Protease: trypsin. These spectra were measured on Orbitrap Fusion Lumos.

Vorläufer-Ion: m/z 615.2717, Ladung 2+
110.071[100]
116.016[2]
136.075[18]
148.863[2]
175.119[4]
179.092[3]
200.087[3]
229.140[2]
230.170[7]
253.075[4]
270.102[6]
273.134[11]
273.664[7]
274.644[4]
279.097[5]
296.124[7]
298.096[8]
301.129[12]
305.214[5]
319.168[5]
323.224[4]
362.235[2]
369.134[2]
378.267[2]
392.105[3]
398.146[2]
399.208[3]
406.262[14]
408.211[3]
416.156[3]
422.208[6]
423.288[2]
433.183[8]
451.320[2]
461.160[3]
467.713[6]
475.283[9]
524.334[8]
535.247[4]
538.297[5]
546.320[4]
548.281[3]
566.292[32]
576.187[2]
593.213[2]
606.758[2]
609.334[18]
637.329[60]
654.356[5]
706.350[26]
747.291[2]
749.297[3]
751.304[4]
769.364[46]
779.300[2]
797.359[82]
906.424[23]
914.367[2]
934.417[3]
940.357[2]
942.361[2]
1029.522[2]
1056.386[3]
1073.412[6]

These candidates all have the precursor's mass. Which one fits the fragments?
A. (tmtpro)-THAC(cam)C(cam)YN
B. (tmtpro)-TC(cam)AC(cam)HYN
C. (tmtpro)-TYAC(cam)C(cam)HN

Answer: B, (tmtpro)-TC(cam)AC(cam)HYN. Matched fragment ions of the b and y series: 4 for A, 9 for B and 1 for C.

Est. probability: 95%
Peak identities:
H immonium 110.071
Y immonium 136.075
int(C(cam)H-CO) 270.102
int(HY-CO) 273.134
y2-NH3 279.097
y2 296.124
int(C(cam)H) 298.096
int(HY) 301.129
cleaved tag 305.214
int(AC(cam)H) 369.134
a1 378.267
int(C(cam)AC(cam)) 392.105
b1 406.262
y3-NH3 416.156
y3 433.183
int(C(cam)HY) 461.160
b5++ 467.713
a2 538.297
b2-H2O 548.281
b2 566.292
y4-NH3 576.187
y4 593.213
precursor-NH3++ 606.758
a3 609.334
b3 637.329
a4 769.364
b4 797.359
a5 906.424
b5 934.417